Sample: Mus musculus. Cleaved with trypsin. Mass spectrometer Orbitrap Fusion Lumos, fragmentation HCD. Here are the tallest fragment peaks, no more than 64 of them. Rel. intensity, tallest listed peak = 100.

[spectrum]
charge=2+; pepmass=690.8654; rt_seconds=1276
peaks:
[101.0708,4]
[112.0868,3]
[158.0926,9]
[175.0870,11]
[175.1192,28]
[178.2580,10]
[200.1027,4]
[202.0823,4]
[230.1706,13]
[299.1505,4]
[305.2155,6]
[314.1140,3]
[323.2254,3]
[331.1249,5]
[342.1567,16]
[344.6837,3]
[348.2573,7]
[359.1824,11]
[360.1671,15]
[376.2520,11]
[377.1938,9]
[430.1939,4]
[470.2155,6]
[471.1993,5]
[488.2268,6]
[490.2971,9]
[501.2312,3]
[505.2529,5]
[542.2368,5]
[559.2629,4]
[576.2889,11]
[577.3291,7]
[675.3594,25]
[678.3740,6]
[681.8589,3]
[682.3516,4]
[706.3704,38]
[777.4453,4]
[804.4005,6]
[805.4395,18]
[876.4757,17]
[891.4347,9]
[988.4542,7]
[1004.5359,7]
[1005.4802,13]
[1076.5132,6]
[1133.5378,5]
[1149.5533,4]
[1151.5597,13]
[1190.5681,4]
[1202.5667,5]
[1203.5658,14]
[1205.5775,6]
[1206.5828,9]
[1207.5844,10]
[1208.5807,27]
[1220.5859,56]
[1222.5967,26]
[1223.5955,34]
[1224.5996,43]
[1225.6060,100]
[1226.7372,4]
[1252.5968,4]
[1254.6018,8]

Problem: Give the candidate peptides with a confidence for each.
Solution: (+304.21)-ANSEVAQW(+15.99)R (confidence 0.90)

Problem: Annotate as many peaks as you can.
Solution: 101.0708 [imm. Q] | 112.0868 [imm. R-NH3] | 158.0926 [y1-NH3+] | 175.1192 [y1+] | 305.2155 [intact tag] | 331.1249 [int. NSE] | 348.2573 [a1+] | 359.1824 [y2-H2O+] | 360.1671 [y2-NH3+] | 376.2520 [b1+] | 377.1938 [y2+] | 430.1939 [int. NSEV] | 488.2268 [y3-NH3+] | 490.2971 [b2+] | 505.2529 [y3+] | 559.2629 [y4-NH3+] | 576.2889 [y4+] | 577.3291 [b3+] | 675.3594 [y5+] | 678.3740 [a4+] | 681.8589 [parent-H2O++] | 682.3516 [parent-NH3++] | 706.3704 [b4+] | 777.4453 [a5+] | 804.4005 [y6+] | 805.4395 [b5+] | 876.4757 [b6+] | 891.4347 [y7+] | 988.4542 [y8-NH3+] | 1004.5359 [b7+] | 1005.4802 [y8+]

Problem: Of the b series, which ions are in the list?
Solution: b1, b2, b3, b4, b5, b6 and b7.

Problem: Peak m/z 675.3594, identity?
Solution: Ion: y5+. m/z: 675.3594. Corresponds to the last 5 residues (VAQWR), charge 1+.